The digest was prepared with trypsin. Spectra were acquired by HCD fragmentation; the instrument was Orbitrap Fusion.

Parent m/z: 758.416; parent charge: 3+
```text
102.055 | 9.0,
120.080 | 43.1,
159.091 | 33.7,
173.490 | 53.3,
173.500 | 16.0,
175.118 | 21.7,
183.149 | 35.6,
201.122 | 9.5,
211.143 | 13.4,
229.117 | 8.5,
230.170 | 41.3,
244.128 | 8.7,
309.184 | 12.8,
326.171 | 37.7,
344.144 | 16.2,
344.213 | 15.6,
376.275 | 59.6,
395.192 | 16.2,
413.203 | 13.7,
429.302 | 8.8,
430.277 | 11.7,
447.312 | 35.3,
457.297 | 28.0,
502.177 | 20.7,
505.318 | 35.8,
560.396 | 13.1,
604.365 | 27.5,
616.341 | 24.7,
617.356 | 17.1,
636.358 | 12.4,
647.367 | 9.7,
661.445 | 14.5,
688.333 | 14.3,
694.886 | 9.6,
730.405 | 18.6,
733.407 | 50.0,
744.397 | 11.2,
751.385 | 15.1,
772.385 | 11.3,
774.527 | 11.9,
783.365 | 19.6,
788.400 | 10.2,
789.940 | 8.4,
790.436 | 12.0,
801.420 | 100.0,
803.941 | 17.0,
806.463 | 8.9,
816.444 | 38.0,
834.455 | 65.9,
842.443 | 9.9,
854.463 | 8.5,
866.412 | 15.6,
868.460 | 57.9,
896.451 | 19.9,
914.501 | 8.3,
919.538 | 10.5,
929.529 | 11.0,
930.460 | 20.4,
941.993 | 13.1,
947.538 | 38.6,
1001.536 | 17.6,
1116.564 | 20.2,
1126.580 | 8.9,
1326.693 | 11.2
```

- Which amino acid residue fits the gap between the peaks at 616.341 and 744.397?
  A residue mass of 128.059, that of glutamine (Q), matches the observed gap of 128.056.

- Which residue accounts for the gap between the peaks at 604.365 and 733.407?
  A gap of 129.042 fits glutamate (E), residue mass 129.043.

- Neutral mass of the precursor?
  By the relation M = (m/z − 1.00728) × 3, M is 2272.226 Da.

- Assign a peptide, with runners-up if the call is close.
  [+229.1629]-NLFETLPLDSIGQGEALAR
Chance of being right: 99%
Other possibilities: nothing close

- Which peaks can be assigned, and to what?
  y1 175.118 | y4 430.277 | y6 616.341 | y7 744.397 | y8 801.420 | y9 914.501 | y10 1001.536 | y11 1116.564 | y13 1326.693 | b1 344.213 | b2 457.297 | b3 604.365 | b4 733.407 | b5 834.455 | b6 947.538 | b5-18 816.444 | b6-18 929.529 | a2 429.302 | a5 806.463 | a6 919.538 | int PLD 326.171 | int PLDS 413.203 | imm(E) 102.055 | imm(F) 120.080 | tag ion 230.170

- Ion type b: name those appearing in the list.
  b1, b2, b3, b4, b5 and b6.

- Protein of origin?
  Cardiomyopathy associated 1 (CMYA1, B8LFE3), residues 447 to 465; number of other genes with the same peptide: 1.

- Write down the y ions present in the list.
  y1, y4, y6, y7, y8, y9, y10, y11 and y13.